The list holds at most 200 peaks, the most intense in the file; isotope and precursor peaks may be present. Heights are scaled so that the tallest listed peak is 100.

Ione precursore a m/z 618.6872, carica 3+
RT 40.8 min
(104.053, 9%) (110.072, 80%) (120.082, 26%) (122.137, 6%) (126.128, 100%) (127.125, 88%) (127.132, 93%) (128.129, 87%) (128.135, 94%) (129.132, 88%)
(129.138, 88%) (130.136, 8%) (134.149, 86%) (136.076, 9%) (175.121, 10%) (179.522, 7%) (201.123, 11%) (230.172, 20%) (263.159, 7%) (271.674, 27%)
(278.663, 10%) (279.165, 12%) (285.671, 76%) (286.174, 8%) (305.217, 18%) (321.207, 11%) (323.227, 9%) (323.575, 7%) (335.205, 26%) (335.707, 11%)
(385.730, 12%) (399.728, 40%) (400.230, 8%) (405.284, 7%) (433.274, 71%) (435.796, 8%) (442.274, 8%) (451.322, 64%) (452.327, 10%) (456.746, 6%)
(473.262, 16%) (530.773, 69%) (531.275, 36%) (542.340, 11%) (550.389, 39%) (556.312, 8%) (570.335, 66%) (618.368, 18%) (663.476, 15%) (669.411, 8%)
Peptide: (+304.21)-QHVEFDMLVK(+304.21) [0.99]
Chemical formula: C72[13C]14H138N16[15N]4O22S; Calculated monoisotopic mass: 1853.0366 Da; Mass error: +1.7 ppm; Intensity explained: 87%; Backbone bonds with an ion: 9 of 9; Taxon: Mus musculus; Order not shown by the fragments: none
Marked peaks: 126.13 (reporter ion) | 128.14 (reporter ion) | 127.13 (reporter ion) | 127.13 (reporter ion) | 129.14 (reporter ion) | 129.13 (reporter ion) | 128.13 (reporter ion) | 134.15 (reporter ion) | 110.07 (immonium H) | 285.67 (b2++) | 433.27 (b1+) | 530.77 (b6++) | 570.34 (b2+) | 451.32 (y1+) | 399.73 (b4++) | 550.39 (y2+) | 531.28 (b6++ M+1) | 120.08 (immonium F) | 335.21 (b3++) | 305.22 (cleaved tag) | 473.26 (b5++) | 663.48 (y3+) | 542.34 (a2+) | 335.71 (b3++ M+1) | 452.33 (y1+ M+1) | 104.05 (immonium M) | 130.14 (reporter ion) | 669.41 (b3+) | 286.17 (b2++ M+1) | 400.23 (b4++ M+1) | 405.28 (a1+)

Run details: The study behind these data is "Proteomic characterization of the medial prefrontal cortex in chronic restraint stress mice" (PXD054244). The sample was prepared from Mus musculus. The sample: material: medial prefrontal cortex. The proteins underwent trypsin digestion. Mass spectrometer used: Orbitrap Fusion Lumos.